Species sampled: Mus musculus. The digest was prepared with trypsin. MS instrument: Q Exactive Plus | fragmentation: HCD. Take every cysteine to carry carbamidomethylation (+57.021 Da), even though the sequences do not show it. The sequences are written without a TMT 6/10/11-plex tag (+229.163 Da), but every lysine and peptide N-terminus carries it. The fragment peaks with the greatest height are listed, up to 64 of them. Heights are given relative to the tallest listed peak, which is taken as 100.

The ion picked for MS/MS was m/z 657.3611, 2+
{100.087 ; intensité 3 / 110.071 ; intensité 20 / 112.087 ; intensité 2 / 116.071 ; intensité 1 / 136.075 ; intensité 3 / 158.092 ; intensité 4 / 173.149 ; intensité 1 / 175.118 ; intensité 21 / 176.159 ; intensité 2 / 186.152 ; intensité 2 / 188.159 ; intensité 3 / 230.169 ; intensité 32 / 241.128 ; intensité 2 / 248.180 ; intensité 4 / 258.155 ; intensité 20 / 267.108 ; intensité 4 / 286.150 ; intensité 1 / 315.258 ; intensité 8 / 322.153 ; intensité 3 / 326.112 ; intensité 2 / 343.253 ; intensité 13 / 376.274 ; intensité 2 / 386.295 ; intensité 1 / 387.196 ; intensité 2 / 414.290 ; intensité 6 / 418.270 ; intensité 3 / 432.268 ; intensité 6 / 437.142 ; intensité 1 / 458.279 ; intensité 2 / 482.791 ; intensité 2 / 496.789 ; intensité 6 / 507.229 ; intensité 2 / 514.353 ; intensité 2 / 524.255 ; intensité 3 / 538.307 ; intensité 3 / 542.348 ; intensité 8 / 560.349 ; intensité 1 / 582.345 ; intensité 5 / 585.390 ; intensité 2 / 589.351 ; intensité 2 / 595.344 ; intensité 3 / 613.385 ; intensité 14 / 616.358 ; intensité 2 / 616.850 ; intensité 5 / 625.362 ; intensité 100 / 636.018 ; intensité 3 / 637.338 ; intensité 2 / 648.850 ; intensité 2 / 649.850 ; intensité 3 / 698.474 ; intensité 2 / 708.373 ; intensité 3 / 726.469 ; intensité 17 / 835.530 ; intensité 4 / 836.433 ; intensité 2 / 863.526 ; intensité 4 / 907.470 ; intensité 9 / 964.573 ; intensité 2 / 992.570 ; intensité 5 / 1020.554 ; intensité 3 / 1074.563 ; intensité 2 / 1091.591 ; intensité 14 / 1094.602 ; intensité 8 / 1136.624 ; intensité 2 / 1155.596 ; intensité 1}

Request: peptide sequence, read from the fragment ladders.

Precursor m/z = 657.3611, charge = 2+, neutral mass = 1312.708 Da.

Reading from the N-terminal end, the b series starts at a proton (1.007):
b1 343.253: +342.246 = L/I with the terminal +229.16
b2 414.290: +71.037 = A
b3 542.348: +128.058 = Q
b4 613.385: +71.037 = A
b5 726.469: +113.084 = L/I
b6 863.526: +137.057 = H
b7 992.570: +129.044 = E
The gap from the last b ion to the whole peptide (MH+, less water) is 303.13, which corresponds to a gap that could be M(+15.99) + R

So far the sequence reads LAQALHE[303.13], with masses in place of the unread parts. Any L could be I.

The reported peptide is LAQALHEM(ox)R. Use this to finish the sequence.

The gap of 303.13 is M(ox)R, calculated 303.137.
Peptide mass: 1312.712 Da (calculated).

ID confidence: secure
Labelled peaks: 110.071 (immonium H); 112.087 (immonium R-NH3); 158.092 (y1-NH3); 175.118 (y1); 230.169 (whole tag); 258.155 (y2-CH4SO); 315.258 (a1); 322.153 (y2); 343.253 (b1); 386.295 (a2); 387.196 (y3-CH4SO); 414.290 (b2); 432.268 (b6(2+)); 496.789 (b7(2+)); 514.353 (a3); 524.255 (y4-CH4SO); 542.348 (b3); 585.390 (a4); 613.385 (b4); 625.362 (precursor-CH4SO(2+)); 637.338 (y5-CH4SO); 648.850 (precursor-NH3(2+)); 698.474 (a5); 708.373 (y6-CH4SO); 726.469 (b5); 835.530 (a6); 836.433 (y7-CH4SO); 863.526 (b6); 907.470 (y8-CH4SO); 964.573 (a7); 992.570 (b7)